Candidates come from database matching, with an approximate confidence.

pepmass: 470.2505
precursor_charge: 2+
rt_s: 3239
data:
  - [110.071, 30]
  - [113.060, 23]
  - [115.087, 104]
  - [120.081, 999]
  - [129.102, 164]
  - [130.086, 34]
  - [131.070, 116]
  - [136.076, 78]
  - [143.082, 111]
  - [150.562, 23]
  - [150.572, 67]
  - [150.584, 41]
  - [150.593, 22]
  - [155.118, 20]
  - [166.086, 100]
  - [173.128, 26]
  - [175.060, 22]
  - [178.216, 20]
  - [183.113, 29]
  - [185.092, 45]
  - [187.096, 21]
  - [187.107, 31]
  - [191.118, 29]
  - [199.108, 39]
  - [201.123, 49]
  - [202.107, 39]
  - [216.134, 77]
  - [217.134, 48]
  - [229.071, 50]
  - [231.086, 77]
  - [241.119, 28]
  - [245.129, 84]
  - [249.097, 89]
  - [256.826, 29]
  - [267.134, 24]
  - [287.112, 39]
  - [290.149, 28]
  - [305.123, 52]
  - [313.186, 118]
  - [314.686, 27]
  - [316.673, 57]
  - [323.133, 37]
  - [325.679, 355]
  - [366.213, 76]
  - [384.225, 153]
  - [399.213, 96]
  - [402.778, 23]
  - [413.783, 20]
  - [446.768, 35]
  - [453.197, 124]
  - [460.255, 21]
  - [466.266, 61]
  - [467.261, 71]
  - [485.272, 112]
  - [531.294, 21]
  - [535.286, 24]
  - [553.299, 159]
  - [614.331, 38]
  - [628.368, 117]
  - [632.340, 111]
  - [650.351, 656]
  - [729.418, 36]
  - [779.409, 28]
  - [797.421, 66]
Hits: {"AAFPSKATF": 0.99}
Elemental formula: C45H66N10O12 | Precursor error: +0.3 ppm | Backbone bonds with an ion: 6 of 8 | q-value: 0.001 | From protein: ATP-binding cassette sub-family C member 6 (ABCC6, O95255) | Protein's organism: Homo sapiens | Order taken from the database: K6-A7
Peak annotations: 166.086 -> y1; 267.134 -> y2; 466.266 -> y4; 553.299 -> y5; 650.351 -> y6; 325.679 -> y6 2+; 797.421 -> y7; 399.213 -> y7 2+; 143.082 -> b2; 290.149 -> b3; 535.286 -> y5-H2O; 632.340 -> y6-H2O; 316.673 -> y6-H2O 2+; 779.409 -> y7-H2O; 115.087 -> a2; 185.092 -> internal PS; 216.134 -> internal SK; 217.134 -> internal FP-CO; 245.129 -> internal FP; 313.186 -> internal PSK; 384.225 -> internal PSKA; 460.255 -> internal FPSK; 485.272 -> internal PSKAT; 120.081 -> immonium F

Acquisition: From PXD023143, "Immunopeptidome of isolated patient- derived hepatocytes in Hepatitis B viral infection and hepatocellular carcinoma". Organism: Homo sapiens. Which protease was used? None; the peptides were measured undigested. The instrument in this experiment was Orbitrap Fusion Lumos; ions were fragmented by HCD.